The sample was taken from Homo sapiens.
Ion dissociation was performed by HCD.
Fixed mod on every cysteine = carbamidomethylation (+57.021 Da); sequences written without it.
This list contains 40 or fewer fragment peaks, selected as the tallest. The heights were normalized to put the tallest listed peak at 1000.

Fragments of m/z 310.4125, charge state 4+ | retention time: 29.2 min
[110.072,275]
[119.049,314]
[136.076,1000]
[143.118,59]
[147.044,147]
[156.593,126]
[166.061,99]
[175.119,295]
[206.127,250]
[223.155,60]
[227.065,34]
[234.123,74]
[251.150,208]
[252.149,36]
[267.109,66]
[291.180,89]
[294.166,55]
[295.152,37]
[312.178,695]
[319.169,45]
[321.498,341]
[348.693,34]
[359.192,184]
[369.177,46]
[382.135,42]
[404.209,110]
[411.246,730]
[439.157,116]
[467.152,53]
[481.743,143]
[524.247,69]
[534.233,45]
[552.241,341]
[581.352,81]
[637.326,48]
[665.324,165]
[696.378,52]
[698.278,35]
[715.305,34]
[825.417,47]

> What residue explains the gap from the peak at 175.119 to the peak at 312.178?
Gap: 137.059 | Match: histidine (H) | Residue mass: 137.059

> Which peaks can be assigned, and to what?
175.119 y(1) +R | 312.178 y(2) +H | 156.593 y(2) 2+ | 411.246 y(3) +V | 206.127 y(3) 2+ | 581.352 y(5) +GI | 291.180 y(5) 2+ | 696.378 y(6) +N(+0.98) | 348.693 y(6) 2+ | 825.417 y(7) +E | 481.743 y(8) 2+ +H | 321.498 y(8) 3+ | 359.192 y(9) 3+ +L | 715.305 b(6) | 294.166 y(2)-H2O | 295.152 y(2)-NH3 | 404.209 y(7)-H2O 2+ | 698.278 b(6)-NH3 | 524.247 b(9)-NH3 2+ | 223.155 internal LH-CO | 251.150 internal LH | 267.109 internal HE | 382.135 internal HEN(+0.98) | 439.157 internal HEN(+0.98)G | 110.072 immonium H | 136.076 immonium Y

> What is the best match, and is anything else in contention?
YLHEN(+0.98)GIVHR
Confidence: confident, 99%

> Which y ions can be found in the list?
y1, y2, y3, y5, y6, y7, y8 and y9.